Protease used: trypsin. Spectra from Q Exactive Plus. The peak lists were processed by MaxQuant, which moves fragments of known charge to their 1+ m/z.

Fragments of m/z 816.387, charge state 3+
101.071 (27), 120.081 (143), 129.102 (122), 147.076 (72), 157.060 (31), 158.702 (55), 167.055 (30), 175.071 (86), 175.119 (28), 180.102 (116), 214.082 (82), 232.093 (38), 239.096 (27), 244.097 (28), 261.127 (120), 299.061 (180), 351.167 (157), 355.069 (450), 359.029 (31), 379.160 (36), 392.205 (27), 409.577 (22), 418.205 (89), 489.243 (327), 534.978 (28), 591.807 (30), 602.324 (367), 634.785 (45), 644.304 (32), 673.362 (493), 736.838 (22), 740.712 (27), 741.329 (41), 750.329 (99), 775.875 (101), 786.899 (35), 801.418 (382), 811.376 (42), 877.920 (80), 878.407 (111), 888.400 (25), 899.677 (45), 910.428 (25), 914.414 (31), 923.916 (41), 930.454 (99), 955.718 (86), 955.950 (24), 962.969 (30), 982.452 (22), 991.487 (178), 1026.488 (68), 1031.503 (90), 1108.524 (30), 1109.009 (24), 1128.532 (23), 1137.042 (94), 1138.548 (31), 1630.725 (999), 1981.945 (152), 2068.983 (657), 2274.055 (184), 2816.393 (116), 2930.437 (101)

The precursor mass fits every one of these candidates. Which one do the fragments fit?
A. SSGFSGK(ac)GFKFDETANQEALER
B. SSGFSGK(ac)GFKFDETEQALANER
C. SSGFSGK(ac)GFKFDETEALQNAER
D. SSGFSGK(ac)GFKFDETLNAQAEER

Candidate B, SSGFSGK(ac)GFKFDETEQALANER. In terms of matched b and y ions, the counts are 16 for A, 20 for B, 18 for C and 16 for D.

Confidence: good
Assignments: 101.071 Q immonium, 120.081 F immonium, 147.076 a2, 157.060 b2-H2O, 175.071 b2, 175.119 y1, 214.082 b3-H2O, 232.093 b3, 351.167 a4, 379.160 b4, 392.205 y7-H2O++, 418.205 y3, 489.243 y4, 602.324 y5, 644.304 b12++, 673.362 y6, 750.329 b8, 775.875 y13++, 801.418 y7, 877.920 y15++, 914.414 b17-H2O++, 930.454 y8, 962.969 y16++, 991.487 y17++, 1026.488 y18-NH3++, 1031.503 y9, 1108.524 y19++, 1128.532 y20-NH3++, 1981.945 y17, 2068.983 y18